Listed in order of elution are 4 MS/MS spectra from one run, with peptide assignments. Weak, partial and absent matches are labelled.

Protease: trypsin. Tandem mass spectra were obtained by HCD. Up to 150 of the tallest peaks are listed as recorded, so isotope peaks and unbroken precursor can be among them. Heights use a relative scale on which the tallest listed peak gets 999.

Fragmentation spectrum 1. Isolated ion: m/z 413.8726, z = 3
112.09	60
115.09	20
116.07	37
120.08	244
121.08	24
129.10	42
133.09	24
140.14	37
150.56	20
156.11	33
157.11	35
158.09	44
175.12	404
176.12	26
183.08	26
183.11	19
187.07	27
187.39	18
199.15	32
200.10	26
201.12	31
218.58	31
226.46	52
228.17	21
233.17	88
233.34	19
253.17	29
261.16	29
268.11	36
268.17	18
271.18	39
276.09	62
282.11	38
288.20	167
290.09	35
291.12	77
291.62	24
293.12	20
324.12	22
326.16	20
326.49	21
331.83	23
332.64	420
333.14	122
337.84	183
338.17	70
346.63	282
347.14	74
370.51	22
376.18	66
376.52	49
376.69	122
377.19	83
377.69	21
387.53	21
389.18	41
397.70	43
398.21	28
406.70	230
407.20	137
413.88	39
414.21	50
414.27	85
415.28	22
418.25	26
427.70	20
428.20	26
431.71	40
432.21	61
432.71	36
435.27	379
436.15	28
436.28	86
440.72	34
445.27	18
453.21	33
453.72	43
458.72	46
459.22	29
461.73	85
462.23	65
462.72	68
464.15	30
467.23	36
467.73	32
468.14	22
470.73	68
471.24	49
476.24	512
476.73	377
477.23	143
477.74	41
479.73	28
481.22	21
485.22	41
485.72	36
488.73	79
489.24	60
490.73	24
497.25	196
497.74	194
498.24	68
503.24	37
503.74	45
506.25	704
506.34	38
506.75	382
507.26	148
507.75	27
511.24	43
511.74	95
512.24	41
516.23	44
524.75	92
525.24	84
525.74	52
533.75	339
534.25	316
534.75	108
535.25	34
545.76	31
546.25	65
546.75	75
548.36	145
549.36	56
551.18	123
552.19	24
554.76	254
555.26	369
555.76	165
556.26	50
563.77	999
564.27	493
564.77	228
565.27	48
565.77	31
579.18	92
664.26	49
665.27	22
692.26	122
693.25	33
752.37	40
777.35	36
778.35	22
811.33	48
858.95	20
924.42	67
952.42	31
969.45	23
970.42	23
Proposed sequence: LDAQPELFIR and a calcium ion in place of two protons (+37.947 Da), position not fixed by the fragments - 90%
Annotation: 112.09 Imm-R-NH3, 120.08 Imm-F, 121.08 Imm-F isotope, 157.11 y1-H2O, 158.09 y1-NH3, 175.12 y1, 176.12 y1 isotope, 187.07 internal DA, 200.10 internal AQ, 201.12 a2, 233.17 internal LF-CO, 261.16 internal LF, 271.18 y2-NH3, 288.20 y2, 337.84 y8^3, 338.17 y8^3 isotope, 376.18 y9^3, 376.52 y9^3 isotope, 406.70 y6^2, 407.20 y6^2 isotope, 418.25 y3-NH3, 435.27 y3, 436.28 y3 isotope, 461.73 y7-H2O^2, 464.15 internal AQPE(+37.95), 470.73 y7^2, 471.24 y7^2 isotope, 497.25 y8-H2O^2, 497.74 y8-H2O^2 isotope, 498.24 y8-H2O^2 2nd isotope, 506.25 y8^2, 506.75 y8^2 isotope, 507.26 y8^2 2nd isotope, 507.75 y8^2 3rd isotope, 548.36 y4, 549.36 y4 isotope, 554.76 y9-H2O^2, 555.26 y9-NH3^2, 555.76 y9-NH3^2 isotope, 556.26 y9-NH3^2 2nd isotope, 563.77 y9^2, 564.27 y9^2 isotope, 564.77 y9^2 2nd isotope, 565.27 y9^2 3rd isotope, 664.26 a6, 665.27 a6 isotope, 692.26 b6, 924.42 a8, 952.42 b8

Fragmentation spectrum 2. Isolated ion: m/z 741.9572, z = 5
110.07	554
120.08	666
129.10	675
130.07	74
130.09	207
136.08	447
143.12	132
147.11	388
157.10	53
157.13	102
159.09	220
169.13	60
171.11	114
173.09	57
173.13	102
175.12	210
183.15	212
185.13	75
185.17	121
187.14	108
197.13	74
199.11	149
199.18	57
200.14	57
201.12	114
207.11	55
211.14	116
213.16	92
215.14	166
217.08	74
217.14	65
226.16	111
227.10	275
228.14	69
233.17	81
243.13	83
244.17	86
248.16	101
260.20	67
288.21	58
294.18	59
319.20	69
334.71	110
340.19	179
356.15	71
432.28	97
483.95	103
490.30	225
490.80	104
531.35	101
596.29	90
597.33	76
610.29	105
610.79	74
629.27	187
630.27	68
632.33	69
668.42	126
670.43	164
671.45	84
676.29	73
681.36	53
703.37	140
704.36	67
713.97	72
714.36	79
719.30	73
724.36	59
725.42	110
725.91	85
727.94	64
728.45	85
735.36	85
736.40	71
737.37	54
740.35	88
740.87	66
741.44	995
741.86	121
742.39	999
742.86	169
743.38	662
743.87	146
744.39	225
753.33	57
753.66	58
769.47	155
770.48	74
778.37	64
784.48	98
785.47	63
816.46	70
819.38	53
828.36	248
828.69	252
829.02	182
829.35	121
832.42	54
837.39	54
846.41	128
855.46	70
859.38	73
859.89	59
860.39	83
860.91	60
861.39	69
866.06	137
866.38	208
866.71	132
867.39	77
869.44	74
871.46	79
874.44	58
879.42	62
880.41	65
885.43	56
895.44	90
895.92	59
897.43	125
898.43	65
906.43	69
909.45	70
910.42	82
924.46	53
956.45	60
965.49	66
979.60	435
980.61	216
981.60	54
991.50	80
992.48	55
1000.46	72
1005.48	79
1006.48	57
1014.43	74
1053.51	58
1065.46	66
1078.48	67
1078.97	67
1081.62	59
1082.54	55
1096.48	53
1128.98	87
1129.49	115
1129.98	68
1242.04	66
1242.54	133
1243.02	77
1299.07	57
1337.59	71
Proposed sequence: KPEEIGAGDQGHMFGYATDETPELMPLTHVLATK with a sodium ion in place of a proton (+21.982 Da) (unlocalised) - 90%
Annotation: 110.07 Imm-H, 120.08 Imm-F, 129.10 y1-H2O, 130.09 y1-NH3, 136.08 Imm-Y, 143.12 internal IG-CO, 147.11 y1, 157.13 internal LA-CO, 171.11 internal IG, 173.09 internal AT, 183.15 internal PL-CO, 185.13 internal LA, 185.17 internal VL-CO, 187.14 internal LT-CO, 197.13 internal LT-H2O, 199.11 internal TP, 211.14 internal PL, 213.16 internal VL, 215.14 internal LT, 226.16 b2, 227.10 internal PE, 243.13 internal EI, 248.16 y2, 319.20 y3, 334.71 y6^2, 340.19 internal PEL, 356.15 internal PEE, 432.28 y4, 483.95 y13^3, 490.30 y9^2, 490.80 y9^2 isotope, 531.35 y5, 597.33 b5, 610.29 b12^2, 676.29 b19^3, 719.30 b20^3, 725.42 y13^2, 740.35 b14-H2O^2, 828.36 b23^3, 828.69 b23^3 isotope, 829.02 b23^3 2nd isotope, 866.06 b24^3, 869.44 a9, 879.42 b9-H2O, 880.41 b9-NH3, 897.43 b9, 898.43 b9 isotope, 979.60 y9, 1128.98 b21^2, 1129.49 b21^2 isotope, 1129.98 b21^2 2nd isotope, 1242.04 b23^2, 1242.54 b23^2 isotope

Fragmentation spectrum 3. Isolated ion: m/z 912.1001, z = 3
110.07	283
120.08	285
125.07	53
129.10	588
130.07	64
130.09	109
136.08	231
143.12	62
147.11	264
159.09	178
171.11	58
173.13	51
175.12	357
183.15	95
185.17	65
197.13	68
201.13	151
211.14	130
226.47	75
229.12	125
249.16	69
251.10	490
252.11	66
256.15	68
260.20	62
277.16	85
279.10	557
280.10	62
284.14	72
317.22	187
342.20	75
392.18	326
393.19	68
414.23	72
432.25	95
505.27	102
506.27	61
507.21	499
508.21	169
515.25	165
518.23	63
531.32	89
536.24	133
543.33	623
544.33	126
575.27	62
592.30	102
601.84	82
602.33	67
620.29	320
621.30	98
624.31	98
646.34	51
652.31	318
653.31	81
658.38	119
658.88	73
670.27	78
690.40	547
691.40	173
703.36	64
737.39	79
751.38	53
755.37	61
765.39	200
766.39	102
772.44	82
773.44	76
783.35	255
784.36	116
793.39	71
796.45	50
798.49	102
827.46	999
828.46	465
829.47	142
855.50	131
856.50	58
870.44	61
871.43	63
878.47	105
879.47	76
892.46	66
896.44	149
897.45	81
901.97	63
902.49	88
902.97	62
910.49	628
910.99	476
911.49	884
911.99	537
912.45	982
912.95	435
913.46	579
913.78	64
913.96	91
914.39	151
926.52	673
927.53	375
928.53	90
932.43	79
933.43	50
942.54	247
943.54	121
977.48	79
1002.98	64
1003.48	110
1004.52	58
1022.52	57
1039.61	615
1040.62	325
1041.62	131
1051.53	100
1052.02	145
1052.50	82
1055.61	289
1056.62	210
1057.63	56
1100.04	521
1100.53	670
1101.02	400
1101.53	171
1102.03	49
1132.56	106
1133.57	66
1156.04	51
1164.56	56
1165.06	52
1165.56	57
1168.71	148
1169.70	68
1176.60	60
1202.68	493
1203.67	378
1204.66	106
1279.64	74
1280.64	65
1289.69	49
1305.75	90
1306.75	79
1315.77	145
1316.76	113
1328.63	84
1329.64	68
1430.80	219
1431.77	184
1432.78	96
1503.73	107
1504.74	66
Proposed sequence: DYKEPPPAPLFEPGELSSWSFYR with a sodium ion in place of a proton (+21.982 Da) (unlocalised) - 40%
Annotation: 120.08 Imm-F, 136.08 Imm-Y, 159.09 Imm-W, 175.12 y1, 251.10 a2, 252.11 a2 isotope, 279.10 b2, 280.10 b2 isotope, 518.23 b4-H2O, 536.24 b4, 932.43 y7, 933.43 y7 isotope, 977.48 b9-H2O, 1002.98 y17^2, 1003.48 y17^2 isotope, 1051.53 y18^2, 1100.04 y19^2, 1100.53 y19^2 isotope, 1164.56 y20^2, 1165.06 y20^2 isotope, 1165.56 y20^2 2nd isotope, 1328.63 y11, 1329.64 y11 isotope, 1503.73 b13, 1504.74 b13 isotope

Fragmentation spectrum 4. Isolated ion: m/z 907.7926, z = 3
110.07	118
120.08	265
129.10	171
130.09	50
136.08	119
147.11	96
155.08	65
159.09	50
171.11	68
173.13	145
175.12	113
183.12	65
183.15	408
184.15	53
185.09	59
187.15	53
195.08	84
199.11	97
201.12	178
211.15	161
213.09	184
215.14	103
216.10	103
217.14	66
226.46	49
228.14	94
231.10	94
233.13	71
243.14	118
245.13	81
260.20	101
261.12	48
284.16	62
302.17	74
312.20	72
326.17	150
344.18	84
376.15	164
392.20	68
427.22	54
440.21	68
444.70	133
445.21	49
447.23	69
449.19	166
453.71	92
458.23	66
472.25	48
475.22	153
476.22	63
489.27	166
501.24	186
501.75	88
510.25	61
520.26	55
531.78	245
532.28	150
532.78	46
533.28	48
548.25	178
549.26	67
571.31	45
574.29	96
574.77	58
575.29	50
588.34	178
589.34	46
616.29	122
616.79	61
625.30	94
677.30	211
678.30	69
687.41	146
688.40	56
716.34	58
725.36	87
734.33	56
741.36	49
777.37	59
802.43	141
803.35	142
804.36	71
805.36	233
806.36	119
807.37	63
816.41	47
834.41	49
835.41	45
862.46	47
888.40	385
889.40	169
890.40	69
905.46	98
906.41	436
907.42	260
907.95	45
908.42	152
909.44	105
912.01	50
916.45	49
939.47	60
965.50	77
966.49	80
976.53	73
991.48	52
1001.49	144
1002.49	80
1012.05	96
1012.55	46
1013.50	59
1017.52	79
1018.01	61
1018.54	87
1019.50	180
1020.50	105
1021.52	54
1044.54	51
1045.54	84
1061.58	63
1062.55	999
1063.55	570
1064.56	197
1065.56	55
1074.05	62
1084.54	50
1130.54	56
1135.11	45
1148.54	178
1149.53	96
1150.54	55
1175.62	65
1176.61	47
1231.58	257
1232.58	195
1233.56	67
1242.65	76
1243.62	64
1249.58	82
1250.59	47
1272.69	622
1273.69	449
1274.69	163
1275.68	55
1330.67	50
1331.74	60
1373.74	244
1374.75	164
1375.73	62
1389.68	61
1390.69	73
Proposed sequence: PGFM(+15.99)VEGATLETVTPIPYDVVNDLK - 75%; P(+15.99)GFMVEGATLETVTPIPYDVVNDLK - 25%
Annotation (first sequence): 120.08 Imm-F, 129.10 y1-H2O, 130.09 y1-NH3, 136.08 Imm-Y, 147.11 y1, 155.08 b2, 171.11 internal TP-CO, 173.13 internal TV-CO, 183.15 internal PI-CO, 184.15 internal PI-CO isotope, 187.15 internal TL-CO, 199.11 internal TP, 201.12 internal TV, 211.15 internal PI, 213.09 internal ET-H2O, 215.14 internal TL, 231.10 internal ET, 233.13 internal PY-CO, 243.14 internal LE, 260.20 y2, 261.12 internal PY, 284.16 internal TVT-H2O, 302.17 internal TVT, 326.17 internal TLE-H2O, 344.18 internal TLE, 376.15 internal PYD, 449.19 b4, 475.22 internal PYDV, 476.22 internal PYDV isotope, 489.27 y4, 520.26 a5, 531.78 y9^2, 532.28 y9^2 isotope, 532.78 y9^2 2nd isotope, 548.25 b5, 549.26 b5 isotope, 571.31 y5-NH3, 574.29 internal PYDVV, 575.29 internal PYDVV isotope, 588.34 y5, 589.34 y5 isotope, 677.30 b6, 687.41 y6, 734.33 b7, 741.36 b8-CH4SO, 777.37 a8, 802.43 y7, 805.36 b8, 806.36 b8 isotope, 888.40 b9-H2O, 889.40 b9-H2O isotope, 890.40 b9-H2O 2nd isotope, 965.50 y8, 1001.49 b10-H2O, 1002.49 b10-H2O isotope, 1019.50 b10, 1020.50 b10 isotope, 1044.54 y9-H2O, 1045.54 y9-NH3, 1062.55 y9, 1063.55 y9 isotope, 1064.56 y9 2nd isotope, 1065.56 y9 3rd isotope, 1084.54 b11-CH4SO, 1148.54 b11, 1149.53 b11 isotope, 1150.54 b11 2nd isotope, 1231.58 b12-H2O, 1232.58 b12-H2O isotope, 1249.58 b12, 1250.59 b12 isotope, 1272.69 y11, 1273.69 y11 isotope, 1274.69 y11 2nd isotope, 1275.68 y11 3rd isotope, 1373.74 y12, 1374.75 y12 isotope